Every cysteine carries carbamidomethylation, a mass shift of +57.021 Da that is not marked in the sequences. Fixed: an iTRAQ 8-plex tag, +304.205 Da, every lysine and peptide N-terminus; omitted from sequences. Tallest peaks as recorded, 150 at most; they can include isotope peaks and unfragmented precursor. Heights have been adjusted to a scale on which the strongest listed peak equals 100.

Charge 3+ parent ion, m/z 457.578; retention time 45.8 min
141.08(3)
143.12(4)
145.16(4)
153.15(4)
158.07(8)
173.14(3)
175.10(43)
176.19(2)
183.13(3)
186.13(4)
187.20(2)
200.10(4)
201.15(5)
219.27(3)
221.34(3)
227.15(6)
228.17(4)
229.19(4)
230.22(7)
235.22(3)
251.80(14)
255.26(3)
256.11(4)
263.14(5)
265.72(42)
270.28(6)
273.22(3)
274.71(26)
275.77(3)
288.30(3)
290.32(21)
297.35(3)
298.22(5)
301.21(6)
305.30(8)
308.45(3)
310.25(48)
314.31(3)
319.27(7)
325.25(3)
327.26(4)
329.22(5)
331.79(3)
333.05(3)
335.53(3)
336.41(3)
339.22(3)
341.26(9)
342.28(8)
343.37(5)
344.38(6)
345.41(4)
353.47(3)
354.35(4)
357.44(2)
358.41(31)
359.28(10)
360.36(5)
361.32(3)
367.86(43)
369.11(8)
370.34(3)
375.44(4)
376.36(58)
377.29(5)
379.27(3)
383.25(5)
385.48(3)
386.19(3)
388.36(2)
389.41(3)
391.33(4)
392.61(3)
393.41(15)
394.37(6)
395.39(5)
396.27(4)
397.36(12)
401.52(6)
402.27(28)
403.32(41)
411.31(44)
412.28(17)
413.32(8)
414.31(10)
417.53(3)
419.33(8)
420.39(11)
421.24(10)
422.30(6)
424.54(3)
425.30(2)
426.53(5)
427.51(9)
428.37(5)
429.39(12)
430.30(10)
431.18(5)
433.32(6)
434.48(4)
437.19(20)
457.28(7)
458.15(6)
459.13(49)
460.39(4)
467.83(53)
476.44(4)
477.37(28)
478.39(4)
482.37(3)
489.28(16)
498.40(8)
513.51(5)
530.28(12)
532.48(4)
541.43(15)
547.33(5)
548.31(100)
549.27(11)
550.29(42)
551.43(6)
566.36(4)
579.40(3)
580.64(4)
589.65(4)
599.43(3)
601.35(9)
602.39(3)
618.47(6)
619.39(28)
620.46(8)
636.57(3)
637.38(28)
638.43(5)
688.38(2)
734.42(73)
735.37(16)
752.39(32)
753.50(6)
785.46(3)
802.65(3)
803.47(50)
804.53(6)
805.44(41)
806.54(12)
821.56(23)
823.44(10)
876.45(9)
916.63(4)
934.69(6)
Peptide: ATAADSLFDR (99%)
Calculated monoisotopic mass: 1369.7144 Da; Intensity explained: 53%; Cleavages seen: 9 of 9; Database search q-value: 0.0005; Protein match: DENN domain containing 4C (Dennd4c, A0ABK0L1E9); Residues: 592-601
Labelled peaks: 548.31: b3, 734.42: b5, 376.36: b1, 467.83: b7²⁺, 803.47: b6-H2O, 310.25: b4²⁺ or y5-H2O²⁺, 411.31: b6²⁺, 175.10: y1, 367.86: b5²⁺, 550.29: y4, 752.39: y6, 619.39: b4, 637.38: y5, 402.27: b6-H2O²⁺, 477.37: b2, 821.56: b6, 437.19: y3, 735.37: b5 isotope, 489.28: y9-H2O²⁺, 541.43: b8²⁺, 530.28: b3-H2O, 549.27: b3 isotope, 823.44: y7, 601.35: b4-H2O, 876.45: y8-H2O, 158.07: y1-NH3, 620.46: b4 isotope, 753.50: y6 isotope, 804.53: b6-H2O isotope, 551.43: y4 isotope, 638.43: y5 isotope, 377.29: b1 isotope, 478.39: b2 isotope, 602.39: b4-H2O isotope

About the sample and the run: This one is from Rattus rattus. Digestion of the proteins employed trypsin. Setup: LTQ Orbitrap Velos, CID. Fragment masses are of low resolution, good to about 0.5 m/z.